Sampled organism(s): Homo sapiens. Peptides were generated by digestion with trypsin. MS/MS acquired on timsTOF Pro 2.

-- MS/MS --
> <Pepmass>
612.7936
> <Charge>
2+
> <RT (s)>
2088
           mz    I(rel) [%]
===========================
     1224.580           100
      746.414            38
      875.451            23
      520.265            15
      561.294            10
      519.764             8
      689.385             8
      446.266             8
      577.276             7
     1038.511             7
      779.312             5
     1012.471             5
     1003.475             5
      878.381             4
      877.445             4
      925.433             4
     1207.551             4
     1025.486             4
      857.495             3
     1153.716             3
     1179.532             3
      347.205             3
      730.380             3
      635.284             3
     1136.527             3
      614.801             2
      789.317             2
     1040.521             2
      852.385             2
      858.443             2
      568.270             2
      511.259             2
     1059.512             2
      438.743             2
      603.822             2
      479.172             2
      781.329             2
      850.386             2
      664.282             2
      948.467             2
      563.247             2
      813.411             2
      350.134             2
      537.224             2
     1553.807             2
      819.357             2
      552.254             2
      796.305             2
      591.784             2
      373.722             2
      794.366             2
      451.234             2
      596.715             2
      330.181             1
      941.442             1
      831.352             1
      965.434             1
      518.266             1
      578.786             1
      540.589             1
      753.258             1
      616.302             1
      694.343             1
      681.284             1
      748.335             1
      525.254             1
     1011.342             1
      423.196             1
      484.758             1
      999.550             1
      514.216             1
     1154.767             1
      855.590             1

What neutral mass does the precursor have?
1223.573 Da, where the mass equals 2 times (m/z − 1.00728).

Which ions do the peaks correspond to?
{"y3+ +ATR": 347.205, "y4+ +V": 446.266, "y5+ +D": 561.294, "y6+ +K": 689.385, "y7+ +G": 746.414, "y8+ +E": 875.451, "y9+ +Y": 1038.511, "y9++": 519.764, "y10++ +D": 577.276, "b3+ +ADY": 350.134, "b4+ +E": 479.172, "b6+ +GK": 664.282, "b7+ +D": 779.312, "b8+ +V": 878.381, "y3-NH3+": 330.181, "y8-NH3+": 858.443, "y9-NH3++": 511.259, "y10-NH3+": 1136.527, "y10-H2O++": 568.270, "a8+": 850.386, "prec+": 1224.580}

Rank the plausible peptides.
{"ADYEGKDVATR": "near certain"}

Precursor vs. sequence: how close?
Theory gives m/z 612.7964; the error is then -4.6 ppm.

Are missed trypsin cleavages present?
The sequence shows 1: after K6.

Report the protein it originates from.
Zinc finger protein 185 (ZNF185, O15231), residues 406 to 416.